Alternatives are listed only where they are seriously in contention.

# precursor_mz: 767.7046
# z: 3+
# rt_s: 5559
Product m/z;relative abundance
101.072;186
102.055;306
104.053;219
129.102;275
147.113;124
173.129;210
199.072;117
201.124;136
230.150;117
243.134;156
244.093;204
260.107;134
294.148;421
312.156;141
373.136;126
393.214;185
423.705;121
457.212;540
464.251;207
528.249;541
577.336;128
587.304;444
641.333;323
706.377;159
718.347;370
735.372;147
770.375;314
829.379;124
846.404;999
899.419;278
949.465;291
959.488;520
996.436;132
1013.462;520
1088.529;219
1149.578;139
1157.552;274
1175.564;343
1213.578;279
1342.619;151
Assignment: KTDLEMQIESLNEELAYM[+15.9949]K, probability 99%
Chemical formula: C98H161N23O36S2
Theoretical neutral mass: 2300.0916 Da
Error: +0.2 ppm
Explained intensity: 96%
Taxon: Homo sapiens
Precursor neutral mass: 2300.092 Da
Assignments: y1 147.113, y2 294.148, y3 457.212, y4 528.249, y5 641.333, y6 770.375, y7 899.419, y8 1013.462, y10 1213.578, y11 1342.619, b2 230.150, b5 587.304, b6 718.347, b7 846.404, b7++ 423.705, b8 959.488, b9 1088.529, b10 1175.564, y1-H2O 129.102, y3-CH4SO 393.214, y4-CH4SO 464.251, y5-CH4SO 577.336, y6-CH4SO 706.377, y8-CH4SO 949.465, y8-NH3 996.436, y10-CH4SO 1149.578, b7-NH3 829.379, b10-H2O 1157.552, internal-SL-CO 173.129, internal-SL 201.124, internal-LE 243.134, internal-NE 244.093, internal-MQ 260.107, internal-NEE 373.136, imm(Q) 101.072, imm(E) 102.055, imm(M) 104.053

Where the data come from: Species sampled: Homo sapiens. Sample conditions: material: saliva; clinical group: healthy; fraction: 2. MS/MS fragmentation: HCD.